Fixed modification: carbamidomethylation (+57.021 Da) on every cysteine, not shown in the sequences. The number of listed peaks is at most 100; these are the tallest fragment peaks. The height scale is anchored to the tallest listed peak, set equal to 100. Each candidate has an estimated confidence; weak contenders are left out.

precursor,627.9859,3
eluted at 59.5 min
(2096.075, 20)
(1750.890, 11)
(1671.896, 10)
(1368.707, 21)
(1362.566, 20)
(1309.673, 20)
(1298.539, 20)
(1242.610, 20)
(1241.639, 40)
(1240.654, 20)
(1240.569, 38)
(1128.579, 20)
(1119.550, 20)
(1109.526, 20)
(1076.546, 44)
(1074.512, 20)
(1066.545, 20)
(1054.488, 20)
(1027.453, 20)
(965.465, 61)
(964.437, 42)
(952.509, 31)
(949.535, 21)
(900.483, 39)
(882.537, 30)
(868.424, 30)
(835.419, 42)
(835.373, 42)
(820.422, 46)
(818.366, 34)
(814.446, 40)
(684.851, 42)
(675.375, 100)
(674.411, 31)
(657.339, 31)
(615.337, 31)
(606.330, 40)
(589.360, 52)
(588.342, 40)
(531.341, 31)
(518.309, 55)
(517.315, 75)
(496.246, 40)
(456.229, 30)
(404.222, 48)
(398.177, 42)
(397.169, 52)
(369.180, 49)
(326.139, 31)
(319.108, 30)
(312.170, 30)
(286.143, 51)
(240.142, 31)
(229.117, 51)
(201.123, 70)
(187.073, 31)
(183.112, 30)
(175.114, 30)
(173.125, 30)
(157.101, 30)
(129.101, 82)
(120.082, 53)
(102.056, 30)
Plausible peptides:
* EVDAVKYLECSALTQR (prob. 99%)
PTMs: only the fixed ones; Calculated monoisotopic mass: 1880.9302 Da; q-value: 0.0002; Stretches of unproven order: E1-V2, D3-V5, Y7-L8, T14-R16
Fragment ions: 675.375: y6, 517.315: y4, 201.123: a2, 397.169: b4-H2O, 229.117: b2, 404.222: y3, 964.437: y8, 684.851: y11++, 835.419: y7, 496.246: b5-H2O, 588.342: y5, 900.483: b8-H2O, 1240.569: y10, 818.366: y7-NH3, 326.139: b3-H2O, 102.056: a1, 868.424: y15-NH3++, 1368.707: y11

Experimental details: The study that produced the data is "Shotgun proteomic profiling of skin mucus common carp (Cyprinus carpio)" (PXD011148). The biological source of the sample is Cyprinus carpio. Recorded for this sample: material: skin mucus; treatment: Ichthyophthirius multifiliis exposure by cohabitation; time: 1 day post-exposure; group: exposed 1 day. enzyme=trypsin. Acquisition was done on TripleTOF 5600.